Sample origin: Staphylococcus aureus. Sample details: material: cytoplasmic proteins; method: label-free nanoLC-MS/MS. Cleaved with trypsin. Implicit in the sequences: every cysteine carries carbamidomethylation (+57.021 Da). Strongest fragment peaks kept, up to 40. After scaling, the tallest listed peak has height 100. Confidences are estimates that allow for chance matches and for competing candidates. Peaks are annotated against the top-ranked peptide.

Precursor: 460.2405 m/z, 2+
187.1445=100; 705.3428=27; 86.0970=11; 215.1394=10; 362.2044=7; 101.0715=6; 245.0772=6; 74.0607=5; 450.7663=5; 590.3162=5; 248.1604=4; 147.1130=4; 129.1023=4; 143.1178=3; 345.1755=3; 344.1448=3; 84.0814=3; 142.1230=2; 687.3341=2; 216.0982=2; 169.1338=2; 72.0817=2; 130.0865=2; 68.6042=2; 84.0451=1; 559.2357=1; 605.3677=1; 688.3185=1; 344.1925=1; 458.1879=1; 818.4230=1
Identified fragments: y1 (147.11), y2 (248.16), y3 (362.20), y5 (590.32), y6 (705.34), y7 (818.42), b2 (215.14), y1-H2O (129.10), y1-NH3 (130.09), y3-H2O (344.19), y3-NH3 (345.18), y6-H2O (687.33), y6-NH3 (688.32), a1 (74.06), a2 (187.14), internal NT (216.10), internal DE (245.08), internal DEV (344.14), internal DEVN (458.19), immonium V (72.08), immonium E-H2O (84.05), immonium K-NH3 (84.08), immonium L/I (86.10)
ID: TIDEVNTK, confident
PTMs: none; Chemical formula: C38H66N10O16; Calculated mass: 918.4658 Da; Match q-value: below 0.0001; Protein: Glucose-6-phosphate isomerase (pgi, P64194); Species: Staphylococcus aureus; Measured neutral mass: 918.466 Da; Order taken from the database: E4-V5